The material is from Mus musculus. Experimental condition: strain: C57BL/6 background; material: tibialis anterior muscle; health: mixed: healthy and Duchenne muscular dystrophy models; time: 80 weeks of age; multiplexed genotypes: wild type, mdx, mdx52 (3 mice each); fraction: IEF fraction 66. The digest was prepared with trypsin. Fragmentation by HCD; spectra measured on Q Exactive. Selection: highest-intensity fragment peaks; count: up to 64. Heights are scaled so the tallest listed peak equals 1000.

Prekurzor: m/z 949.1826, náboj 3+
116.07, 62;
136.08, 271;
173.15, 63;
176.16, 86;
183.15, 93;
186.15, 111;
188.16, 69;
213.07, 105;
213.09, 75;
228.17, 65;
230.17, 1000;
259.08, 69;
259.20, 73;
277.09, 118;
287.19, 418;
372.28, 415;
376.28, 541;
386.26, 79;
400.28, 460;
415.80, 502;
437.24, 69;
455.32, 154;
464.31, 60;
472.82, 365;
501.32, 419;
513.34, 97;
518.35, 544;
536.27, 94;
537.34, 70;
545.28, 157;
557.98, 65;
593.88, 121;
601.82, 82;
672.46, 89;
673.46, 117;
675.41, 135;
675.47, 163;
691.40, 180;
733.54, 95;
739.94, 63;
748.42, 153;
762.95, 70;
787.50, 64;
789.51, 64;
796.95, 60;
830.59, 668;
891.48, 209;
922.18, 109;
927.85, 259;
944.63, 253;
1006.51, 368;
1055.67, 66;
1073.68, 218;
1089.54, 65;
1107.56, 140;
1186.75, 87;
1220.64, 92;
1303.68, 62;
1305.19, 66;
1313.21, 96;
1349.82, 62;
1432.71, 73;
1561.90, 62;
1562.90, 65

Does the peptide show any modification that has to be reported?
Yes. Present: a TMT 6/10/11-plex tag on the N-terminus, oxidation to kynurenine on W4, oxidation on M10, a TMT 6/10/11-plex tag on K17 and a TMT 6/10/11-plex tag on K18.

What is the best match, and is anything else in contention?
[TMT6plex]-GITW[Trp->Kynurenin]GEETLM[Oxidation]EYLENPK[TMT6plex]K[TMT6plex]
Assignment confidence: probable

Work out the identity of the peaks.
136.08 (immonium Y), 230.17 (whole tag), 259.08 (int(M[Oxidation]E-H2O)), 259.20 (a1), 277.09 (int(M[Oxidation]E)), 287.19 (b1), 372.28 (a2), 376.28 (y1), 400.28 (b2), 415.80 (y3++), 455.32 (int(PK[TMT6plex])), 464.31 (y4-NH3++), 472.82 (y4++), 501.32 (b3), 537.34 (y5++), 593.88 (y6++), 675.41 (y7++), 691.40 (b4), 733.54 (y2), 739.94 (y8++), 748.42 (b5), 830.59 (y3), 927.85 (precursor-CH4SO+++), 944.63 (y4), 1006.51 (b7), 1055.67 (y5-H2O), 1073.68 (y5), 1089.54 (b8-H2O), 1107.56 (b8), 1186.75 (y6), 1220.64 (b9), 1303.68 (b10-CH4SO), 1349.82 (y7), 1432.71 (b11-CH4SO), 1561.90 (y9-CH4SO), 1562.90 (y9-CH4SO isotope)

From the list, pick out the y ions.
y1, y2, y3, y4, y5, y6, y7 and y8.